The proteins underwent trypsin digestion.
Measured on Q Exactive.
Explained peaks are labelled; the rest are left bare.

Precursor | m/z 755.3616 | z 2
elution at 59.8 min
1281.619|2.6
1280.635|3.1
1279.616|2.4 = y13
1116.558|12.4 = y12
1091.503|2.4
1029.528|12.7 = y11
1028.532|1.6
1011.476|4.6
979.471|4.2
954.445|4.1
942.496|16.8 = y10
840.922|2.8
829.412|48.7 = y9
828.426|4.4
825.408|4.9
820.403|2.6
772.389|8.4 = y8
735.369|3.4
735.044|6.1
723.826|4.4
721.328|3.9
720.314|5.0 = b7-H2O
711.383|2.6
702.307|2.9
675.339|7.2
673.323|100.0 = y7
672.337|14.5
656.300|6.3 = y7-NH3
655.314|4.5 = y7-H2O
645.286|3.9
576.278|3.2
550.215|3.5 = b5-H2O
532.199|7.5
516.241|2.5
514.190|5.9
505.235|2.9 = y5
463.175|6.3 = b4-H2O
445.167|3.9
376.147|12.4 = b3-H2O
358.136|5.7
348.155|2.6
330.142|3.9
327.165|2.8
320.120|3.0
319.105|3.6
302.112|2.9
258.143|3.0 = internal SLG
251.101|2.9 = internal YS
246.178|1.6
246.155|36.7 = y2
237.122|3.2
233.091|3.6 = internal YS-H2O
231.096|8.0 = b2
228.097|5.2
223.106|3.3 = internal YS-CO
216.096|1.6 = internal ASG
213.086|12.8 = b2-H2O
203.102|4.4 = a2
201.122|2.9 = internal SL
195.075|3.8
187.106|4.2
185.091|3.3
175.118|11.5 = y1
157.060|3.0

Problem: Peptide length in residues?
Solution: 15 amino acid residues.

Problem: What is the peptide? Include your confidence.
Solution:
1) ETYSSLGVPASGN(deam)AR [99%]